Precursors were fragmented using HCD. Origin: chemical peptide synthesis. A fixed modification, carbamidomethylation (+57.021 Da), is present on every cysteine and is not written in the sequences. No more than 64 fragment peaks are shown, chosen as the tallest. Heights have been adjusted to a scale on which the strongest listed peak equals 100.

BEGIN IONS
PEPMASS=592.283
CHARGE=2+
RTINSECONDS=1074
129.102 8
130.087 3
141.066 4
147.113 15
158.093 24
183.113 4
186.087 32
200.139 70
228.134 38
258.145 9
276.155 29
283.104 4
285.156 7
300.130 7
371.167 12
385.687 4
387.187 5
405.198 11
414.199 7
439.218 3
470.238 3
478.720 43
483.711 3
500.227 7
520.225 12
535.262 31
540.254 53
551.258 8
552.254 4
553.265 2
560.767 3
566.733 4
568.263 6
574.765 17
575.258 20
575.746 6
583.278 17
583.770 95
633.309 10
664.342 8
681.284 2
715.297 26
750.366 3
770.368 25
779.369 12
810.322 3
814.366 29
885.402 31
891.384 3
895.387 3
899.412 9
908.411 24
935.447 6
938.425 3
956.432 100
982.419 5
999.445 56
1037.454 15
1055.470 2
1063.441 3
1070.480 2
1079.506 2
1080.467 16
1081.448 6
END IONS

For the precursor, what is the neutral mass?
In daltons, 1182.551, from (m/z − 1.00728) × 2.

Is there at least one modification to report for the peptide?
No modification to report.

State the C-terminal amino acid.
Lysine, i.e. K.

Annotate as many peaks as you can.
mz,ion
147.113,y1
276.155,y2
405.198,y3
520.225,y4
633.309,y5
770.368,y6
385.687,y6²⁺
899.412,y7
956.432,y8
478.720,y8²⁺
535.262,y9²⁺
228.134,b2
285.156,b3
414.199,b4
551.258,b5
664.342,b6
779.369,b7
908.411,b8
1037.454,b9
129.102,y1-H2O
130.087,y1-NH3
258.145,y2-H2O
387.187,y3-H2O
938.425,y8-H2O
891.384,b8-NH3
200.139,a2
583.278,parent-H2O²⁺
583.770,parent-NH3²⁺

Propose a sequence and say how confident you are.
NLGEHIDEEK 99%